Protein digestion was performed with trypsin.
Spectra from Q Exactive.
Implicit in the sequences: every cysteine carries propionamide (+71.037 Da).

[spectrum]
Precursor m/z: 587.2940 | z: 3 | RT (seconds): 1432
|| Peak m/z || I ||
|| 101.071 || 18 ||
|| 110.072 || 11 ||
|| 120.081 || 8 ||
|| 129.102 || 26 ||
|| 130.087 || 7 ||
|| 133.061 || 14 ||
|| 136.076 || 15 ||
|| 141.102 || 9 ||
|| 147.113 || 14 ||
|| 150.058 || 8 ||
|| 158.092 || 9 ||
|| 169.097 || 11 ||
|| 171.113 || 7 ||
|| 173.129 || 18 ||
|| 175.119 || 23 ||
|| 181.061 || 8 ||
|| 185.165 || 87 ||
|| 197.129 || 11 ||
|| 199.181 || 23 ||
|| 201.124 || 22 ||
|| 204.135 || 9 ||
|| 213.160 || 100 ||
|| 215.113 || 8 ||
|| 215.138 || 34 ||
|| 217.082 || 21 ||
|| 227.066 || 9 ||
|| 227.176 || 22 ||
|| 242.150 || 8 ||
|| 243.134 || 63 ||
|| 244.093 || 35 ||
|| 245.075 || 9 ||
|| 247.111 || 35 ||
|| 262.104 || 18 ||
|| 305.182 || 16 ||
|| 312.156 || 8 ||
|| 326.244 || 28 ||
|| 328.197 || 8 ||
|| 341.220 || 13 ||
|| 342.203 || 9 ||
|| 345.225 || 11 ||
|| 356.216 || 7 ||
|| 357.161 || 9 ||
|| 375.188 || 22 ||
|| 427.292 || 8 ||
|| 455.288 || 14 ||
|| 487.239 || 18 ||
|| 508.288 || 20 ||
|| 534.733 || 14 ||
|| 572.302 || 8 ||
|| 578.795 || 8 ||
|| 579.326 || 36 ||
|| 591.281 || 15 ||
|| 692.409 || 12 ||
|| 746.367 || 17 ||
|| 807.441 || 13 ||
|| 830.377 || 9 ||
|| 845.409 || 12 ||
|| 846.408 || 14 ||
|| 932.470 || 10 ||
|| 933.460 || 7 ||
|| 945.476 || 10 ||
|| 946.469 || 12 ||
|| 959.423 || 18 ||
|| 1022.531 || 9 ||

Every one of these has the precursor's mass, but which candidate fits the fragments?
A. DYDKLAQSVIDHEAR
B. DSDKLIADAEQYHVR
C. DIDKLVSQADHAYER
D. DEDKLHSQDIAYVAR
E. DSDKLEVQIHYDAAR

Which one? D, DEDKLHSQDIAYVAR. The b and y ions that match come to 1 for A, 1 for B, 1 for C, 10 for D and 2 for E.

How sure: very high
Fragment ions: 101.071: immonium Q, 110.072: immonium H, 136.076: immonium Y, 158.092: y(1)-NH3, 175.119: y(1), 217.082: a(2), 227.066: b(2)-H2O, 245.075: b(2), 328.197: y(3)-NH3, 345.225: y(3), 508.288: y(4), 534.733: b(9)(2+), 579.326: y(5), 591.281: b(10)(2+), 692.409: y(6), 807.441: y(7), 1022.531: y(9)